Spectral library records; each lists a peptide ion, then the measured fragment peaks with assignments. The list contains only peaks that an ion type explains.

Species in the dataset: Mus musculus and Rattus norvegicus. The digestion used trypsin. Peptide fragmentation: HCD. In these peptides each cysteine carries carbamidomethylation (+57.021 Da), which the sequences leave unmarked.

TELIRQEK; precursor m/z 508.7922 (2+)
picco 101.072: 157 [Q immonium]
picco 129.103: 543 [y1-H2O]
picco 130.087: 386 [y1-NH3]
picco 147.114: 365 [y1]
picco 203.103: 999 [a2]
picco 213.089: 85 [b2-H2O]
picco 215.140: 221 [int(EL-CO)]
picco 231.099: 814 [b2]
picco 243.136: 78 [int(EL)]
picco 258.148: 98 [y2-H2O]
picco 344.184: 164 [b3]
picco 393.748: 404 [y6++]
picco 458.266: 207 [y7++]
picco 499.789: 99 [prec-H2O++]
picco 500.280: 100 [prec-NH3++]
picco 560.320: 234 [y4]
picco 673.404: 639 [y5]
picco 769.457: 277 [y6-NH3]
picco 786.483: 947 [y6]
picco 915.533: 154 [y7]
Assignment confidence: 0.99

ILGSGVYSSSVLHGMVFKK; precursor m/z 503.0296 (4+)
picco 110.072: 90 [H immonium]
picco 120.081: 141 [F immonium]
picco 129.103: 442 [y1-H2O]
picco 130.087: 128 [y1-NH3]
picco 136.076: 999 [Y immonium]
picco 147.113: 183 [y1]
picco 187.109: 36 [int(SV)]
picco 199.182: 196 [a2]
picco 227.176: 68 [b2]
picco 275.209: 55 [y2]
picco 276.172: 60 [int(FK)]
picco 301.151: 75 [int(GSGV)]
picco 315.167: 83 [int(LGSG)]
picco 400.256: 72 [a5]
picco 422.279: 58 [y3]
picco 423.737: 44 [y7++]
picco 425.198: 48 [int(HGMV)]
picco 428.252: 43 [b5]
picco 499.325: 87 [a6]
picco 509.310: 58 [b6-H2O]
picco 521.344: 38 [y4]
picco 527.320: 75 [b6]
picco 573.333: 55 [y10++]
picco 616.844: 125 [y11++]
picco 660.364: 145 [y12++]
picco 660.868: 149 [y12++ iso1]
picco 709.407: 163 [y6]
picco 732.882: 36 [y13-H2O++]
picco 741.893: 63 [y13++]
picco 846.467: 154 [y7]
picco 959.553: 91 [y8]
Assignment confidence: 0.99